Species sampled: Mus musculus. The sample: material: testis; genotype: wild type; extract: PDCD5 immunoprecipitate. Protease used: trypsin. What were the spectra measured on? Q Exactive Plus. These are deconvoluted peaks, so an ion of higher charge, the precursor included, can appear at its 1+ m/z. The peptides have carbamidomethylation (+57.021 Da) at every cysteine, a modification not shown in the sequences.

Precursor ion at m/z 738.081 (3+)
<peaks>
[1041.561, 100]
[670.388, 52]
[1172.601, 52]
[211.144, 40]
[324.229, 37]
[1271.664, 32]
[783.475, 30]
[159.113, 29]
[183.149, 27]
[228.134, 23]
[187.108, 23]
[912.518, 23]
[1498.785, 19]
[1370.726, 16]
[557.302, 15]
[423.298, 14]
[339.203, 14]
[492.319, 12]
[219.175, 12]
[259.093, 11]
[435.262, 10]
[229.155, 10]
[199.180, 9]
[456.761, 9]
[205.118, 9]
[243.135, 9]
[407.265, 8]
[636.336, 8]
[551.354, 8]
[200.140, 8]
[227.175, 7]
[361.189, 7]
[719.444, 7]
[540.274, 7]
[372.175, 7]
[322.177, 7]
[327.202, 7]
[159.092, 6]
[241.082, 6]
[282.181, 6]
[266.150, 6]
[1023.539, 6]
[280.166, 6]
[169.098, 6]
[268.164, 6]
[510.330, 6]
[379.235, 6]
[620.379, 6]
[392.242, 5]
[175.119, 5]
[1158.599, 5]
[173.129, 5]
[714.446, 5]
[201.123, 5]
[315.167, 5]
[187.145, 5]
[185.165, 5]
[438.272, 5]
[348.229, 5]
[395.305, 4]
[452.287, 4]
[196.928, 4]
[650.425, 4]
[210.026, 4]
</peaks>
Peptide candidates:
- KGGISNILEEMVVQPLLVSVS (99%)
Mods: none; Calculated mass: 2211.2185 Da; Cleavages seen: 10 of 20; Taxon: Mus musculus; Neutral mass: 2211.221 Da; Termini: one end was not made by the enzyme
Interpreted peaks:
1041.561 b10
670.388 b7
1172.601 b11
211.144 int(PL)
324.229 int(PLL)
1271.664 b12
783.475 b8
183.149 int(PL-CO)
228.134 int(NI)
187.108 y2-H2O
912.518 b9
1498.785 b14
1370.726 b13
557.302 b6
423.298 int(PLLV)
339.203 b4-NH3
259.093 int(EE)
199.180 int(IL-CO)
456.761 b9^2
205.118 y2
243.135 int(LE)
636.336 b12^2
200.140 int(NI-CO)
227.175 int(IL)
540.274 b6-NH3
372.175 int(LEE)
327.202 int(VVQ)
241.082 int(EE-H2O)
1023.539 b10-H2O
169.098 b2-NH3
510.330 int(PLLVS)
392.242 b8^2
173.129 int(IS-CO)
714.446 y7
201.123 int(IS)
315.167 int(ISN)
438.272 int(VQPL)
452.287 int(QPLL)